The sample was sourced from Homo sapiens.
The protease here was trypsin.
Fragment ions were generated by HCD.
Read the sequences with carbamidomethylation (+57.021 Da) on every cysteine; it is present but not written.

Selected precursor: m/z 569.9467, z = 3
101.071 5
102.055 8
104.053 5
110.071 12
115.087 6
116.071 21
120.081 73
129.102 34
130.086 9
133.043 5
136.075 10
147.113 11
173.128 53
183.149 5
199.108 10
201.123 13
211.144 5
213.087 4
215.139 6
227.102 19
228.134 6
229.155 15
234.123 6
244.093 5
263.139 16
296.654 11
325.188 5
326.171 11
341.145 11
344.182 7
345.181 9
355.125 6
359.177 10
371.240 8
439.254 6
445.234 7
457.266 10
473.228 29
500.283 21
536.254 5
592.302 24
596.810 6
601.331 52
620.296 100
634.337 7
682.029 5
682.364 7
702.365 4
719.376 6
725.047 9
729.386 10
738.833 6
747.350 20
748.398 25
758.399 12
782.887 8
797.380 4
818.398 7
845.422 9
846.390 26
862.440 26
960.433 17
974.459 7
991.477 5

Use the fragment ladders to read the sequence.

The precursor m/z of 569.9467 at charge 3+ translates to a neutral mass of 1706.818 Da.

y series, reading in from the C-terminus, initial value water plus a proton (19.018):
y1 116.071: +97.053 = P
y2 215.139: +99.068 = V
y3 371.240: +156.101 = R
y4 500.283: +129.043 = E
y5 601.331: +101.048 = T
y6 748.398: +147.067 = F
y7 862.440: +114.042 = N
y8 991.477: +129.037 = E
MH+ exceeds the last y ion by 716.35, corresponding to unidentified residues

b ladder as read from the N-terminus, with a proton (1.007) as the base:
b? 473.228: +472.221 = unidentified residues
b? 620.296: +147.068 = F
b? 846.390: +226.094 = possibly E + P (order not shown)
b? 960.433: +114.043 = N

Given the precursor mass, the b ion at 620.296 and the y ion at 991.477 break bonds that are 97.06 apart: P

What the steps support is {472.221}FPENFTERVP; they leave the rest open.

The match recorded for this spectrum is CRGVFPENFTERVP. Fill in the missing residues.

The gap of 472.221 is C(cam)RGV, calculated 472.222.
The whole peptide comes to 1706.820 Da, against 1706.818 measured.

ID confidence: 99%
Fragment matches: 620.296 b5, 120.081 imm. F, 601.331 y5, 473.228 b4, 862.440 y7, 846.390 b7, 748.398 y6, 592.302 a5, 116.071 y1, 500.283 y4, 747.350 b12++, 227.102 PE internal, 960.433 b8, 341.145 PEN internal, 359.177 b6++, 199.108 PE-CO internal, 845.422 y7-NH3, 371.240 y3, 102.055 imm. E, 818.398 a7, 974.459 y8-NH3, 445.234 a4, 738.833 b12-NH3++, 215.139 y2, 536.254 y9-NH3++, 244.093 EN internal, 991.477 y8, 133.043 a1